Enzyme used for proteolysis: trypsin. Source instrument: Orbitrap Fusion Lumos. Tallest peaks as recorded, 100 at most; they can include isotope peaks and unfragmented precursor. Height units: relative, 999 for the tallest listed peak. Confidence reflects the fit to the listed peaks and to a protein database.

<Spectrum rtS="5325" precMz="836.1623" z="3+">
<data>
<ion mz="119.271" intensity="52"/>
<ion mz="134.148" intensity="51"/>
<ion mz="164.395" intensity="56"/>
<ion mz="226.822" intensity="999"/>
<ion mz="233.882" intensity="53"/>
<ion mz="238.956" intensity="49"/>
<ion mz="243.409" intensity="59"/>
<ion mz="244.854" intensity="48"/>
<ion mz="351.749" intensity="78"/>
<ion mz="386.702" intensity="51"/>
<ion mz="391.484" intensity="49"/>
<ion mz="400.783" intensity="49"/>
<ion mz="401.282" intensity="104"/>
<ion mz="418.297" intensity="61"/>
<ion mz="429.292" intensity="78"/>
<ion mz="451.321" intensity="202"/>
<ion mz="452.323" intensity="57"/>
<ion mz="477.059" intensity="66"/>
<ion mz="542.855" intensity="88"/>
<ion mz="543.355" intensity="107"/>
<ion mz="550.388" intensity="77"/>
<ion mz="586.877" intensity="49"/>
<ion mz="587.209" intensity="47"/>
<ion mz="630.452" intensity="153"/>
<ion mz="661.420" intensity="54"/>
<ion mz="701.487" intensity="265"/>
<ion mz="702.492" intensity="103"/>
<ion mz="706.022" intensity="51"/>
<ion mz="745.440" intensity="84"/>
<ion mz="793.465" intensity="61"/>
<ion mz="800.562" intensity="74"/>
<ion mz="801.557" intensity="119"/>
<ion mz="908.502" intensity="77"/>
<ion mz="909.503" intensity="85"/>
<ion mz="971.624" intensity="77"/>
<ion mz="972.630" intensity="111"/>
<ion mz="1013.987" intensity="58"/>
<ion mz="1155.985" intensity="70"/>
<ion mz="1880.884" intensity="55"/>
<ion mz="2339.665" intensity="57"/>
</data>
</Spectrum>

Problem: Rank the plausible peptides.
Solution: [TMTpro]-ILVAVGNISGIASVDDQVK[TMTpro]
Probability: 99%
Competing matches: none close

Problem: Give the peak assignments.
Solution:
134.148 → tag reporter
418.297 → b1
451.321 → y1
452.323 → y1 isotope
550.388 → y2
630.452 → b3
661.420 → y3-NH3
701.487 → b4
702.492 → b4 isotope
793.465 → y4
800.562 → b5
908.502 → y5
909.503 → y5 isotope
971.624 → b7

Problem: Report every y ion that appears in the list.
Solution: y1, y2, y4 and y5.